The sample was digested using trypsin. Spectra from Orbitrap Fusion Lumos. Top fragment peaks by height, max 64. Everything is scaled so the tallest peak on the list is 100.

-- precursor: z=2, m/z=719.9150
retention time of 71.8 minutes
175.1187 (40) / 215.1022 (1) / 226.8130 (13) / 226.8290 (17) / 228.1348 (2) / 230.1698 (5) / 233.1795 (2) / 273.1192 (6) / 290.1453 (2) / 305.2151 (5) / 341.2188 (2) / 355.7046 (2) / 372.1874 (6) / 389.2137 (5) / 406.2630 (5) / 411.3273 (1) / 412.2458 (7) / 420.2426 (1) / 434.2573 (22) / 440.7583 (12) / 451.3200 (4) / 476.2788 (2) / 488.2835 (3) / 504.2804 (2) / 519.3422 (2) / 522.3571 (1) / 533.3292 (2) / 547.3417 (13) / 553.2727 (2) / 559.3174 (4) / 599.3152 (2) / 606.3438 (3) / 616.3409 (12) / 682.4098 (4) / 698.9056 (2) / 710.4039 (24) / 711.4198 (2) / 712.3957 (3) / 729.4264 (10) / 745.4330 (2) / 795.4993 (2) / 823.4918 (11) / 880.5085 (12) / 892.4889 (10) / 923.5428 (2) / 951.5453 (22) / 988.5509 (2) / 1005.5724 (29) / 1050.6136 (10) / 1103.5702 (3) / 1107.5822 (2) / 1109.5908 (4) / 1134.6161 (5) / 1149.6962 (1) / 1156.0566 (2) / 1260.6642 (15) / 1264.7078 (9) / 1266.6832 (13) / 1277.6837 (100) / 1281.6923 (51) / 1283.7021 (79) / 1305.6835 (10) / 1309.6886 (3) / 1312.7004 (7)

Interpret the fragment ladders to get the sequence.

Since the precursor at m/z 719.9150 has charge 2+, its neutral mass is 1437.815 Da.

Here is the y series, read from the C-terminus and starting from water plus a proton (19.018):
y1 175.1187: +156.1009 = R
y2 290.1453: +115.0266 = D
y3 389.2137: +99.0684 = V
y4 488.2835: +99.0698 = V
y5 559.3174: +71.0339 = A
y6 616.3409: +57.0235 = G
y7 729.4264: +113.0855 = L/I
y8 892.4889: +163.0625 = Y
y9 1005.5724: +113.0835 = L/I
What remains between the final y ion and the whole peptide (MH+)? 433.25 = E with the terminal +304.21

b series, N-terminal end first, starting from the mass of a proton (1.007):
b1 434.2573: +433.2500 = E with the terminal +304.21
b2 547.3417: +113.0844 = L/I
b3 710.4039: +163.0622 = Y
b4 823.4918: +113.0879 = L/I
b5 880.5085: +57.0167 = G
b6 951.5453: +71.0368 = A
b7 1050.6136: +99.0683 = V
b9 1264.7078: +214.0942 = perhaps D + V (order unknown)
Whole peptide (MH+, less water) minus the last b ion: 156.10 = R

For the matched peptide, [TMTpro]-ELYLGAVVDR, the calculated mass is 1437.815 Da. Caveat: nothing in these steps tells L from I.

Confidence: 99%
Peak annotations: y1 175.1187; y9 1005.5724; b3 710.4039; b6 951.5453; b1 434.2573; b2 547.3417; y6 616.3409; b5 880.5085; b4 823.4918; b7 1050.6136; y7 729.4264; y8 892.4889; b9 1264.7078; y3-NH3 372.1874; y2-NH3 273.1192; a1 406.2630; y3 389.2137; intact tag 305.2151; a3 682.4098; y5 559.3174; y4 488.2835; y7-NH3 712.3957; y9-NH3 988.5509; a2 519.3422; y6-NH3 599.3152; y7-H2O 711.4198; internal-GAV 228.1348; y2 290.1453; internal-LGAV 341.2188; internal-VD 215.1022